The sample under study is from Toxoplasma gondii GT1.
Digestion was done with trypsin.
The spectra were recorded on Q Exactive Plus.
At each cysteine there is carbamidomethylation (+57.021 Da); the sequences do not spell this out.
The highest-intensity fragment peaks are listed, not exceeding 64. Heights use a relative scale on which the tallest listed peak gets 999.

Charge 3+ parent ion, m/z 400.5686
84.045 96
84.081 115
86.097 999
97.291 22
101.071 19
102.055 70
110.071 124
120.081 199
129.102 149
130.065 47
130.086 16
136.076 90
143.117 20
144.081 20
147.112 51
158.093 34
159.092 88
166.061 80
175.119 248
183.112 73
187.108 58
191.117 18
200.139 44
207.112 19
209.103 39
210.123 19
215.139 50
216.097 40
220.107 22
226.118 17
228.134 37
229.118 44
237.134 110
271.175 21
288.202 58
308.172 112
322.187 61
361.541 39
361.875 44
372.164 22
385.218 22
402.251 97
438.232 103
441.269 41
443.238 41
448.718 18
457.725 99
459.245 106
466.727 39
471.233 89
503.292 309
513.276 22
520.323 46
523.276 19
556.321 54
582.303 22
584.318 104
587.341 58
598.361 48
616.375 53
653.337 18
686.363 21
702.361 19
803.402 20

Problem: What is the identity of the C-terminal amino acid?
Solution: Arginine (R).

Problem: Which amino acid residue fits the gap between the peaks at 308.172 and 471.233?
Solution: They sit 163.061 apart, and that matches tyrosine (Y) (residue mass 163.063).

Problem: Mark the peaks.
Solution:
y1: 175.119
y2: 288.202
y4: 503.292
y5: 616.375
b2: 237.134
b3: 308.172
b4: 471.233
b5: 584.318
y1-NH3: 158.093
y2-NH3: 271.175
y3-NH3: 385.218
y5-H2O: 598.361
a4: 443.238
a5: 556.321
internal-NL-CO: 200.139
internal-HA: 209.103
internal-LT: 215.139
internal-TN: 216.097
internal-NL: 228.134
internal-HAY: 372.164
Imm-L/I: 86.097
Imm-H: 110.071
Imm-Y: 136.076

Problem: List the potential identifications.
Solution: VHAYLLTNLR (99%)